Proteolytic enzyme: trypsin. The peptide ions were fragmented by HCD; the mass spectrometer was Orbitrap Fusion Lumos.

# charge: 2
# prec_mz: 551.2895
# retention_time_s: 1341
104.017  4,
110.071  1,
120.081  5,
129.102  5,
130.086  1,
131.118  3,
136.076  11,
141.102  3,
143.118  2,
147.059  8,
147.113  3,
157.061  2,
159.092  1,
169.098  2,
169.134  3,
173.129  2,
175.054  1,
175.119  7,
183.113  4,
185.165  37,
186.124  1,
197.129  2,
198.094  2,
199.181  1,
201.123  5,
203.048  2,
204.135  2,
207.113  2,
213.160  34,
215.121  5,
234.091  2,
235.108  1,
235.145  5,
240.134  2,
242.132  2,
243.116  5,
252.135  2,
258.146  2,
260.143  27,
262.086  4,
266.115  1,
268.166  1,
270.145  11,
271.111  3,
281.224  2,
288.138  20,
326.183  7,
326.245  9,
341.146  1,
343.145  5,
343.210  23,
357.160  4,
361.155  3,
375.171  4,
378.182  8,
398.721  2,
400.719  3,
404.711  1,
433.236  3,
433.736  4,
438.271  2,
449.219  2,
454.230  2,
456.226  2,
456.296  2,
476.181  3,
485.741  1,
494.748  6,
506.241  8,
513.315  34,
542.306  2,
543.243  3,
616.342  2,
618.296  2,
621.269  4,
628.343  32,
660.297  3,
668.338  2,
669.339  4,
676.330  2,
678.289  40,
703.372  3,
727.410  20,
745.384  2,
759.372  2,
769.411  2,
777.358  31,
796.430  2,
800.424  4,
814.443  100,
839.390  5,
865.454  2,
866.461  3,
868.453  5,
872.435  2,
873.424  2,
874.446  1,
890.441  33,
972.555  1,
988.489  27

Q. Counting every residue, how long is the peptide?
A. The peptide has 10 residues.

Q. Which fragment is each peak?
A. y1 175.12, y3 343.21, y4 456.30, y5 513.32, y6 628.34, y7 727.41, y8 814.44, y9 988.49, y9²⁺ 494.75, b2 288.14, b3 375.17, b7 759.37, y3-NH3 326.18, y8-H2O 796.43, y8-H2O²⁺ 398.72, y9-H2O²⁺ 485.74, b3-H2O 357.16, b4-H2O 456.23, a2 260.14, PA-CO internal 141.10, PA internal 169.10, C(+71.04)S-CO internal 234.09, C(+71.04)S internal 262.09, GIP internal 268.17, C(+71.04)SV-H2O internal 343.15, C(+71.04)SV internal 361.16, C(+71.04)SVD internal 476.18

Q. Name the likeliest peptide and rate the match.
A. IC(+71.04)SVDGIPAR - fairly high, 90%

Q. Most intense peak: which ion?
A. The signal at m/z 814.443 corresponds to y8, namely the last 8 residues (SVDGIPAR), charge 1+.